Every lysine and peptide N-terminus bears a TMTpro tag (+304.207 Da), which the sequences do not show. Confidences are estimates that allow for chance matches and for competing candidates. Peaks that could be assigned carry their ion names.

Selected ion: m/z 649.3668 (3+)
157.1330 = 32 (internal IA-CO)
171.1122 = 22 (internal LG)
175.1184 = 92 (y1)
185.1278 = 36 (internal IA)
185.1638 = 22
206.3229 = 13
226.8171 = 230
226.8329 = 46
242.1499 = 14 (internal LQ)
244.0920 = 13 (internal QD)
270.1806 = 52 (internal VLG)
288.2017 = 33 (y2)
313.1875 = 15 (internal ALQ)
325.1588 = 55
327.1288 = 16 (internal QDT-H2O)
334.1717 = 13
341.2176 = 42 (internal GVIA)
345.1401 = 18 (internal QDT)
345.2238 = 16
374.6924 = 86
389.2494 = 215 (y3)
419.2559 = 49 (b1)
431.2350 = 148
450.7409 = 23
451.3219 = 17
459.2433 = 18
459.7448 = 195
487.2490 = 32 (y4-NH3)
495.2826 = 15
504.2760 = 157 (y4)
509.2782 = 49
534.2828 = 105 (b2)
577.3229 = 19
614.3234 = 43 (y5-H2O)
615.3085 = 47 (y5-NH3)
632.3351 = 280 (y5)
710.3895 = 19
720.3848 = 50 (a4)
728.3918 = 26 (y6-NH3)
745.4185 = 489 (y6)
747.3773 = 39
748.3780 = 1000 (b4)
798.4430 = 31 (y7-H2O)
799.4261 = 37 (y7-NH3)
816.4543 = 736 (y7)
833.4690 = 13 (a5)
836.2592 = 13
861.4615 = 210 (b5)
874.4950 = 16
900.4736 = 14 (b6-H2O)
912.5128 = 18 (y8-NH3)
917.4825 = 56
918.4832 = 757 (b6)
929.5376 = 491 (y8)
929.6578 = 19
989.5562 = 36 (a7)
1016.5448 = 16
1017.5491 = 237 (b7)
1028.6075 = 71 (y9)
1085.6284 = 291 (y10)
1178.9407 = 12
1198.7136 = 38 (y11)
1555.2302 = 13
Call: NDDVLGVIALQDTLR
Assignment confidence: leaning
Not ruled out: NDDVLGVLALQDTLR (doubtful)
Observed mass: 1945.079 Da

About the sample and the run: Cleavage enzyme: trypsin. Mass spectrometer: Orbitrap Fusion Lumos.